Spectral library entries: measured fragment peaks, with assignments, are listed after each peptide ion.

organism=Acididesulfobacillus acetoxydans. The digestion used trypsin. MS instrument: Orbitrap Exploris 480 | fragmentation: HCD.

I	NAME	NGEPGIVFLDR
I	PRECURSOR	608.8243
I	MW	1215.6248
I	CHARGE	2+
#mz, Relative, Ion
102.055, 115, immonium E
110.072, 89, 
120.082, 78, immonium F
129.103, 187, 
131.118, 215, 
136.077, 78, 
141.103, 51, 
146.060, 81, 
172.073, 118, b2
174.056, 262, 
175.120, 215, y1
201.088, 95, 
284.089, 60, b3-NH3
288.204, 281, 
301.116, 153, b3
332.162, 156, 
419.158, 62, 
458.768, 126, y8 2+
550.301, 76, y4
587.789, 106, 
588.291, 110, 
596.303, 200, 
596.805, 518, 
645.836, 159, 
646.339, 385, 
649.370, 101, y5
685.404, 72, 
710.357, 78, 
710.861, 277, 
745.879, 228, 
746.380, 1000, 
819.473, 73, y7
846.419, 74, 
846.904, 346, 
855.416, 378, 
916.530, 548, y8
947.481, 52, 
1174.576, 56, 
1175.573, 140, 
1204.554, 70, 
Match probability: 99%

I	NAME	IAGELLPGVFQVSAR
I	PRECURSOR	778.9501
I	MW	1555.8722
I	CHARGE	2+
#mz, Relative, Ion
106.730, 34, 
129.103, 35, 
143.118, 65, 
171.114, 65, 
175.120, 31, y1
185.130, 36, b2
227.178, 21, int(LL)
242.151, 82, b3
258.110, 50, int(AGE)
300.157, 71, int(GEL)
343.198, 38, a4
371.194, 173, b4
413.244, 26, int(GELL)
439.257, 57, 
456.284, 82, a5
466.268, 37, b5-H2O
480.770, 72, y9 2+
484.279, 175, b5
537.307, 24, y10 2+
552.345, 30, 
569.367, 38, a6
597.366, 28, b6
630.323, 26, 
687.343, 50, 
707.388, 56, y6
769.927, 22, 
800.429, 41, 
839.894, 74, 
863.484, 38, y8
896.429, 35, 
915.464, 26, 
943.513, 20, y9-NH3
960.532, 1000, y9
997.464, 99, 
1047.017, 29, 
1047.504, 35, 
1073.617, 131, y10
1082.525, 51, 
1186.699, 71, y11
1372.770, 26, y13
Match probability: 99%

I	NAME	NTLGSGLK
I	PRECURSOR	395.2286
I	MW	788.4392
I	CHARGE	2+
#mz, Relative, Ion
110.072, 58, 
129.067, 72, 
129.103, 507, y1-H2O
130.087, 142, y1-NH3
143.082, 159, 
147.114, 223, y1
159.078, 57, 
169.135, 40, 
171.077, 150, 
175.121, 61, 
185.128, 47, 
187.145, 81, 
188.104, 286, a2
197.129, 153, 
198.089, 100, b2-H2O
216.099, 205, b2
251.106, 55, 
260.199, 48, y2
283.179, 45, 
287.171, 72, 
298.648, 40, 
311.174, 51, b3-H2O
315.170, 64, int(LGSG)
317.221, 109, y3
356.192, 121, 
363.713, 233, 
386.226, 133, parent-H2O 2+
386.718, 125, parent-NH3 2+
400.257, 58, 
404.252, 102, y4
443.262, 44, y5-H2O
461.274, 1000, y5
461.355, 48, 
516.297, 119, 
574.359, 701, y6
591.327, 43, 
603.333, 69, 
604.334, 102, 
675.392, 190, 
685.392, 199, 
Match probability: 99%